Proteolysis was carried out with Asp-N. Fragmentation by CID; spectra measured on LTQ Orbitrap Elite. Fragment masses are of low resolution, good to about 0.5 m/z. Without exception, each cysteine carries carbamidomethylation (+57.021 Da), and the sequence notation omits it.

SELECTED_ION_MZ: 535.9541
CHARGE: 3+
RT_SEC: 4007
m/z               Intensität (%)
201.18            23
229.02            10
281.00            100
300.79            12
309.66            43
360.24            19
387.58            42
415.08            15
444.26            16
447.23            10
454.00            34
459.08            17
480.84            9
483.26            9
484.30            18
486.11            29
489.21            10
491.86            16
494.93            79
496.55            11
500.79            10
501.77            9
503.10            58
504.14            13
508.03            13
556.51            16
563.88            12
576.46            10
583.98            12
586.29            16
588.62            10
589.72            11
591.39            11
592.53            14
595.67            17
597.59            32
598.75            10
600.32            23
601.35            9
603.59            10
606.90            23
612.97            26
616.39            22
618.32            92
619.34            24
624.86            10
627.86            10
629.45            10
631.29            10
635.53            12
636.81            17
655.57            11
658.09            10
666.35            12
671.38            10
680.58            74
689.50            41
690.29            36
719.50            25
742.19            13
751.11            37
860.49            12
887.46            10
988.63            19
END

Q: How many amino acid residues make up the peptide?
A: Peptide length = 15 residues.

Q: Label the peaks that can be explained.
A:
618.32,y6
309.66,y6++
719.50,y7
360.24,y7++
689.50,y13++
229.02,b2
447.23,b4
887.46,b8
988.63,b9
494.93,b9++
751.11,b14++
600.32,y6-H2O
201.18,a2
387.58,y11+++ or b7++
601.35,y6-H2O iso1
619.34,y6 iso1

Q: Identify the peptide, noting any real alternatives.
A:
#1 DLFAKQALTPEKSAS - confident, 99%

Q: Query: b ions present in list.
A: b2, b4, b8, b9 and b14.

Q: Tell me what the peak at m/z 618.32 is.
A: m/z 618.32 = y6; the last 6 residues (PEKSAS), charge 1+.